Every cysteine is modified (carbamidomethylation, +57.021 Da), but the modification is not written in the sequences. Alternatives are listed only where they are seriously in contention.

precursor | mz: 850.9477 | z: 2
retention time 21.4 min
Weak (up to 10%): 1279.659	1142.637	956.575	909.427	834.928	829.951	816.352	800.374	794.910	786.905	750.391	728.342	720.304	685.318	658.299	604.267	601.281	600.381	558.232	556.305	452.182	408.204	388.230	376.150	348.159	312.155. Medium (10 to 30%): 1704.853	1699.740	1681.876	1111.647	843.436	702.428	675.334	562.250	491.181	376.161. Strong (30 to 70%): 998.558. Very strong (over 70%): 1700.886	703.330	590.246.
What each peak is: y9 at 998.558, y10 at 1111.647, b3 at 376.150, b4 at 491.181, b5 at 590.246, b6 at 703.330, b7 at 800.374, b3-CH4SO at 312.155, b6-H2O at 685.318, a3 at 348.159, a5 at 562.250, a6 at 675.334, precursor at 1700.886
Best match: M[+15.9949]EVDVIPTGNLLIDR
Probability: 0.90
Formula: C73H125N19O25S; Monoisotopic mass: 1699.8815 Da; Precursor mass error: -0.4 ppm; Explained intensity: 64%; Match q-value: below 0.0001; Protein: Protein RecA (recA, B2UPW5); Observed mass: 1699.881 Da

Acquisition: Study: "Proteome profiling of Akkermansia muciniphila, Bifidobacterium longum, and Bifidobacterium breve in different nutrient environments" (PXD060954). Derived from Akkermansia muciniphila ATCC BAA-835. Sample details: strain: ATCC BAA-835; treatment: monoculture; medium: BHI base medium; material: cell pellet; time: 24 h. Proteins were digested with trypsin. The instrument in this experiment was timsTOF Pro.